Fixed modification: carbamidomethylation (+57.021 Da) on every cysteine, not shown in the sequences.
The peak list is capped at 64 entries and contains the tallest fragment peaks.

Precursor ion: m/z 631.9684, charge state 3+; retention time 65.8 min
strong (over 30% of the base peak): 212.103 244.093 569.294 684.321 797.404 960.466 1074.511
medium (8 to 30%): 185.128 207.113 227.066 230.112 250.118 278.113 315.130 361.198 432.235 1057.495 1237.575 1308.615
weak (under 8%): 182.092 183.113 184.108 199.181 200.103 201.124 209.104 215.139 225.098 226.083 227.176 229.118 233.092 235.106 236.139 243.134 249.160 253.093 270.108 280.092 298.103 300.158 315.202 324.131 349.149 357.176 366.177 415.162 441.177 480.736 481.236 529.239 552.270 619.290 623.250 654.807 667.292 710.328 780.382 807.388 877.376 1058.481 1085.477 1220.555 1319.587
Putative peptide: GTALDQAYNYLDHAWR
Certainty: near certain
Modified residues: none | Calculated monoisotopic mass: 1892.8806 Da | Backbone bonds with an ion: 10 of 15 | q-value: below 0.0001 | Organism: Leishmania mexicana | Neutral mass: 1892.883 Da
Fragment ions:
* 185.13 = AL internal
* 200.10 = QA internal
* 201.12 = LD-CO internal
* 207.11 = AY-CO internal
* 209.10 = HA internal
* 212.10 = b3-H2O
* 225.10 = DH-CO internal
* 229.12 = LD internal
* 230.11 = b3
* 235.11 = AY internal
* 244.09 = DQ internal
* 250.12 = YN-CO internal
* 253.09 = DH internal
* 278.11 = YN internal
* 315.13 = DQA internal
* 324.13 = DHA internal
* 349.15 = AYN internal
* 357.18 = LDQ internal
* 361.20 = y2
* 366.18 = LDH internal
* 432.24 = y3
* 441.18 = YNY internal
* 480.74 = y7 2+
* 481.24 = y7 2+ iso1
* 529.24 = y8-NH3 2+
* 552.27 = y4-NH3
* 569.29 = y4
* 619.29 = y9 2+
* 654.81 = y10 2+
* 667.29 = y5-NH3
* 684.32 = y5
* 710.33 = y11-NH3 2+
* 780.38 = y6-NH3
* 797.40 = y6
* 960.47 = y7
* 1074.51 = y8
* 1220.56 = y9-NH3
* 1237.58 = y9
* 1308.62 = y10

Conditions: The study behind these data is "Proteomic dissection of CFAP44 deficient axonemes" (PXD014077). Sample from Leishmania mexicana MHOM/GT/2001/U1103. Experimental condition: strain: MHOM/GT/2001/U1103 Cas9 T7; material: flagellar skeletons (axonemes) of promastigotes; genotype: parental (Cas9 T7); extract: detergent- and salt-insoluble flagellar skeleton fraction. Digested with trypsin. Instrument: Q Exactive; fragmentation: HCD.